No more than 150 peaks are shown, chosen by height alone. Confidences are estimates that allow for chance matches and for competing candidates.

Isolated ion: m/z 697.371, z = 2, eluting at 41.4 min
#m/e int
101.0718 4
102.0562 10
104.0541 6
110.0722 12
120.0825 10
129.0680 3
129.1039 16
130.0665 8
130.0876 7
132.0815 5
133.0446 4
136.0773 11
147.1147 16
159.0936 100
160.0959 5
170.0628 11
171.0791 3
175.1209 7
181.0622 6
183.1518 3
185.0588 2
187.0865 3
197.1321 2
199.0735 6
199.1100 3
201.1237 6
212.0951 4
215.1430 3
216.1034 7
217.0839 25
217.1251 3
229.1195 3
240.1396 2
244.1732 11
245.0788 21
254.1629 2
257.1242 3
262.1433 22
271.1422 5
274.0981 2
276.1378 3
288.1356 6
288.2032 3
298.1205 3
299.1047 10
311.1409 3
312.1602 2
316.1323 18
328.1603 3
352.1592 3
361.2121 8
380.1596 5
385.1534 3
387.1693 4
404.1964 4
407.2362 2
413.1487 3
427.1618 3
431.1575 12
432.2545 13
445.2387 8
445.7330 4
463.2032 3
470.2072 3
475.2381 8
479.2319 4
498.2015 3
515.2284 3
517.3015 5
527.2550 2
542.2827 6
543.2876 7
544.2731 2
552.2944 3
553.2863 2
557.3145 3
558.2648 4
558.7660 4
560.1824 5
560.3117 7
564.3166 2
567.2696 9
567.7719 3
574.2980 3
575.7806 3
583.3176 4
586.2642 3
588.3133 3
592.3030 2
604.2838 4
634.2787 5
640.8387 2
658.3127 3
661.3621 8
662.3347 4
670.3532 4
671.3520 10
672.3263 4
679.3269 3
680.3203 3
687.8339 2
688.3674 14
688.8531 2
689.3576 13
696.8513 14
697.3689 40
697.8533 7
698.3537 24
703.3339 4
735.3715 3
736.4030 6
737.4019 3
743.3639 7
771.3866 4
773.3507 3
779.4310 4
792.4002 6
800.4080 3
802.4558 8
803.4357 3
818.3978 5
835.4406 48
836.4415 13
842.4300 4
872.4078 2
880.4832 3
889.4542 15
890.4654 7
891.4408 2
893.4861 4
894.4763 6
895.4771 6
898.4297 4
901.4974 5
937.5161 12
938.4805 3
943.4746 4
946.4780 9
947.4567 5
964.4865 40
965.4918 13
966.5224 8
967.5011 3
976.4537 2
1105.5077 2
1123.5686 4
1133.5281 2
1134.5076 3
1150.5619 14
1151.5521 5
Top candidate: unassigned

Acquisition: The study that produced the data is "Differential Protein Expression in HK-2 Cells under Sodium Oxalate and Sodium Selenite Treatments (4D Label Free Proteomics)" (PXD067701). Origin (species): Homo sapiens. The sample: strain: HK-2; material: cells. Proteins were digested with trypsin. The instrument was Q Exactive, and the fragmentation method was HCD.